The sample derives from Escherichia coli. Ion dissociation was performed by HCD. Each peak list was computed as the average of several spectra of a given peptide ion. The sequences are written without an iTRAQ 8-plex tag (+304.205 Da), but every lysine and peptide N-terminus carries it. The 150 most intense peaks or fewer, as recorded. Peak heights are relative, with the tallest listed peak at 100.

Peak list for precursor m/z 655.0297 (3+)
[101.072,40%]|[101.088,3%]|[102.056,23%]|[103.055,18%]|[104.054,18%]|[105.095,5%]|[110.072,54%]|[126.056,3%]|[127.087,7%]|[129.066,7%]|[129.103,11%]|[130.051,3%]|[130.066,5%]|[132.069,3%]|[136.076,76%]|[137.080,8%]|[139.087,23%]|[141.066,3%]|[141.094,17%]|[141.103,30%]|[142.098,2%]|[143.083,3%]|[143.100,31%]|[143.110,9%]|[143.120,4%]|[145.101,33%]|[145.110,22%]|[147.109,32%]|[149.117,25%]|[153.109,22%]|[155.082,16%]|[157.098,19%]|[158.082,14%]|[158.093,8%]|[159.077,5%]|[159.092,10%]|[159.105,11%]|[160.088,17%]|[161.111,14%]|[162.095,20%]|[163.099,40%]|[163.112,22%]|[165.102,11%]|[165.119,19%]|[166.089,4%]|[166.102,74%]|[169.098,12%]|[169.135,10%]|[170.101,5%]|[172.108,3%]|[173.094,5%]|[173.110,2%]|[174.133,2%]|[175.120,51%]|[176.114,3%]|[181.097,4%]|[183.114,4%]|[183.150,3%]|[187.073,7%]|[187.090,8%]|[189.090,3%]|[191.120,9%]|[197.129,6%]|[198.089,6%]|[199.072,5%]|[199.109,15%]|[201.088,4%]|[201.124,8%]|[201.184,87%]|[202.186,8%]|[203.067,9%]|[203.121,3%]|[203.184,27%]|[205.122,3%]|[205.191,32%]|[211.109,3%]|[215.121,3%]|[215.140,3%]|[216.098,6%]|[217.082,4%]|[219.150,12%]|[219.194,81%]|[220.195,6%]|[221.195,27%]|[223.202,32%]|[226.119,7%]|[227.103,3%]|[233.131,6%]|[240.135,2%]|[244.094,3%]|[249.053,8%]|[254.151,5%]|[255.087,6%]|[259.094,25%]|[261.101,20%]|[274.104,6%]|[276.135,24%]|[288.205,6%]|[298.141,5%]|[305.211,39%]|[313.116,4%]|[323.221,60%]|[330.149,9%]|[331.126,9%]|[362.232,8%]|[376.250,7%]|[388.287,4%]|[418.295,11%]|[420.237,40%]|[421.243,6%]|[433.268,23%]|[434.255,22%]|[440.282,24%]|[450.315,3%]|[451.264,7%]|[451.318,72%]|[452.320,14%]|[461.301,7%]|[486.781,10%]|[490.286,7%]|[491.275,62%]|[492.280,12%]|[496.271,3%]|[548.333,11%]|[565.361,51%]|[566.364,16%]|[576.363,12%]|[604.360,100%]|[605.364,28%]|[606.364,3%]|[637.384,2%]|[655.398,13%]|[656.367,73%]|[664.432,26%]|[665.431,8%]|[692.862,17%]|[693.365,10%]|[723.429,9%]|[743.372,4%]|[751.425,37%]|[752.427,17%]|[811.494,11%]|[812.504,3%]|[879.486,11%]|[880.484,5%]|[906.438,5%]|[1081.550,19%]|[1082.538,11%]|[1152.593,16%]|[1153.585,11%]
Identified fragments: 604.360 = b3; 451.318 = y1; 491.275 = b2; 565.361 = y2; 101.072 = immonium Q; 420.237 = b1; 305.211 = tag ion; 751.425 = b4; 605.364 = b3 M+1; 664.432 = y3; 1081.550 = b7; 752.427 = b4 M+1; 1152.593 = b8; 566.364 = y2 M+1; 452.320 = y1 M+1; 576.363 = a3; 492.280 = b2 M+1; 879.486 = b5; 1153.585 = b8 M+1; 548.333 = y2-NH3; 1082.538 = b7 M+1; 811.494 = y4; 331.126 = internal-QSD; 723.429 = a4; 665.431 = y3 M+1; 490.286 = y6-H2O²⁺; 274.104 = internal-SDA; 421.243 = b1 M+1; 880.484 = b5 M+1; 313.116 = internal-QSD-H2O; 606.364 = b3 M+2; 812.504 = y4 M+1
Proposed peptide: DALFQSDAFVNK (confidence 99%)
Formula: C75[13C]14H139N21[15N]2O26
Intensity explained: 29%
Source protein: Mechanosensitive channel MscK (mscK, P77338)
Location: 384-395
Organism: Escherichia coli